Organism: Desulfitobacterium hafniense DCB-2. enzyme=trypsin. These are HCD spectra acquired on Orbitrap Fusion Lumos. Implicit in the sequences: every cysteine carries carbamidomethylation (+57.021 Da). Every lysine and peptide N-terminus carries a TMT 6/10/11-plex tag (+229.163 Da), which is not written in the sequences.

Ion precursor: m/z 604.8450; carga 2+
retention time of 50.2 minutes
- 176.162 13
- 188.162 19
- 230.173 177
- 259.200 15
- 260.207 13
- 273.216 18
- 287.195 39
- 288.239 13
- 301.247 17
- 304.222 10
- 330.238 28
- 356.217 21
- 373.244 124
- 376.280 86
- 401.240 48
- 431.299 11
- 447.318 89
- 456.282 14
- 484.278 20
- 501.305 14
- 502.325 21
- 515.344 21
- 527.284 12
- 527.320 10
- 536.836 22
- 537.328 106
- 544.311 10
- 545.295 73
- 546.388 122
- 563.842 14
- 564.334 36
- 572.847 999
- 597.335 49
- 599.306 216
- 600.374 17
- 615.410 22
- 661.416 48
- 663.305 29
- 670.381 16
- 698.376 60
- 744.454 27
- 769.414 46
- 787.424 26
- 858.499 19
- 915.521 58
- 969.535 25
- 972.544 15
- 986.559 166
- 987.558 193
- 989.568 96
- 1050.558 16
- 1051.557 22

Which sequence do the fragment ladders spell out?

Given a precursor m/z of 604.8450 and a charge of 2+, the neutral mass equals 1207.675 Da.

y fragments, read from the C-terminus, starting with one water and one proton (19.018):
y1 376.280: +357.262 = K(+229.16)
y2 447.318: +71.038 = A
y3 546.388: +99.070 = V
y4 661.416: +115.028 = D
How far from the last y ion to MH+? 547.27 = an unassigned stretch

The b-ion series, read from the N-terminus, with a start of 1.007 (one proton):
b1 287.195: +286.188 = G with the terminal +229.16
b2 401.240: +114.045 = N
b4 663.305: +262.065 = a gap that could be D + M(+15.99), or M + M
Final b -> MH+ less water: 527.37 = an unassigned stretch

Given the precursor mass, the b ion at 401.240 and the y ion at 661.416 break bonds that are 147.03 apart: M(+15.99)

Assigned peptide GNM[+15.9949]DVAK, theoretical mass 1207.664 Da.

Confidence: 0.99
Peaks accounted for:
m/z 376.280: y1 +K
m/z 447.318: y2 +A
m/z 546.388: y3 +V
m/z 661.416: y4 +D
m/z 287.195: b1 +G
m/z 401.240: b2 +N
m/z 663.305: b4 +M[+15.9949]D
m/z 744.454: y5-CH4SO
m/z 858.499: y6-CH4SO
m/z 484.278: b3-CH4SO
m/z 599.306: b4-CH4SO
m/z 698.376: b5-CH4SO
m/z 769.414: b6-CH4SO
m/z 259.200: a1
m/z 373.244: a2
m/z 572.847: p-CH4SO++
m/z 230.173: whole tag